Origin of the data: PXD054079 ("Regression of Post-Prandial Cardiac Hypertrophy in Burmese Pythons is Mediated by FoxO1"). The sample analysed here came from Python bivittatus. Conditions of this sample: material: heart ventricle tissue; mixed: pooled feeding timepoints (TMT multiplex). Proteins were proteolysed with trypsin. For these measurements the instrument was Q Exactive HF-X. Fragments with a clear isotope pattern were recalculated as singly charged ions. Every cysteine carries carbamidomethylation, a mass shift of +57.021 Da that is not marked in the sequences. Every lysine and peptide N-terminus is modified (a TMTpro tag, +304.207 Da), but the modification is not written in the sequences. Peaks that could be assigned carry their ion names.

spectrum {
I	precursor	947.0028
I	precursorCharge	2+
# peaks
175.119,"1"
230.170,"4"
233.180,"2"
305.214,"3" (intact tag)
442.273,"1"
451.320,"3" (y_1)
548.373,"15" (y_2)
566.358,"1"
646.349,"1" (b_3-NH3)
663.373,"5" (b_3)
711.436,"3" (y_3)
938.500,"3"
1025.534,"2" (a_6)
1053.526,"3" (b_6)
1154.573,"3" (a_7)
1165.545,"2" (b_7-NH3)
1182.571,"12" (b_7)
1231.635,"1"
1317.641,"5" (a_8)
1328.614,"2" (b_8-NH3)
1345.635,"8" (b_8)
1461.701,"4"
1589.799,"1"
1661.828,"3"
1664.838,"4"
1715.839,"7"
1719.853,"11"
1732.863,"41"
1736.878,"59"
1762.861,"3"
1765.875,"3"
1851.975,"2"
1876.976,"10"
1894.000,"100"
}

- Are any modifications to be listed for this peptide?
  No modification to report.

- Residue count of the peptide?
  Its length is 10 residues.

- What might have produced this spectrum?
  SRDFNEEYPK, probability 99%

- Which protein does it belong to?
  Scaffold protein ILK (ILK, A0A9F2R9U8), residues 199 to 208.